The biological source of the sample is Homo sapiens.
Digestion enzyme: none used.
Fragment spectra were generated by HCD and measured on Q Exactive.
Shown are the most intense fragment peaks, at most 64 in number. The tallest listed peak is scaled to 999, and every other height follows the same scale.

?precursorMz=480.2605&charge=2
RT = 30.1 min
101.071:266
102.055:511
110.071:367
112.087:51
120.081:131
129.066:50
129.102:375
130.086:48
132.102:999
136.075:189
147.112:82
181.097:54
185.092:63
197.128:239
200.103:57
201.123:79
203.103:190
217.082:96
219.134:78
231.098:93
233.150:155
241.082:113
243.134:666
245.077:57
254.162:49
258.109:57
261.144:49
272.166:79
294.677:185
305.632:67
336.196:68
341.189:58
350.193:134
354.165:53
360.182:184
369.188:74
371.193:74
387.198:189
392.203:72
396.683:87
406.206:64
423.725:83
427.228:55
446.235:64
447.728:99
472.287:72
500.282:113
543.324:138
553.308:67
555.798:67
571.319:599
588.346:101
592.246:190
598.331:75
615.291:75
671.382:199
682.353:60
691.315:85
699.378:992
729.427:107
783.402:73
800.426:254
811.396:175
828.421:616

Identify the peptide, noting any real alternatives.
TERLAQEL
Confidence: high
Other candidates: none

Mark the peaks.
132.10 → y1+
699.38 → b6+
243.13 → y2-H2O+
828.42 → b7+
571.32 → b5+
102.06 → Imm-E
101.07 → Imm-Q
800.43 → a7+
671.38 → a6+
203.10 → a2+
387.20 → b3+
811.40 → b7-NH3+
543.32 → a5+
350.19 → b6++
500.28 → b4+
729.43 → y6+
231.10 → b2+
371.19 → y3-H2O+
369.19 → b3-H2O+
472.29 → a4+
553.31 → b5-H2O+
682.35 → b6-NH3+
341.19 → b6-H2O++
258.11 → int. QE
200.10 → int. AQ
112.09 → Imm-R-NH3
261.14 → y2+

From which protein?
V-type proton ATPase 116 kDa subunit a 3 (TCIRG1, Q13488), residues 101 to 108.

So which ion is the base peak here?
m/z 132.102 represents y1+, namely the last residue (L), charge 1+.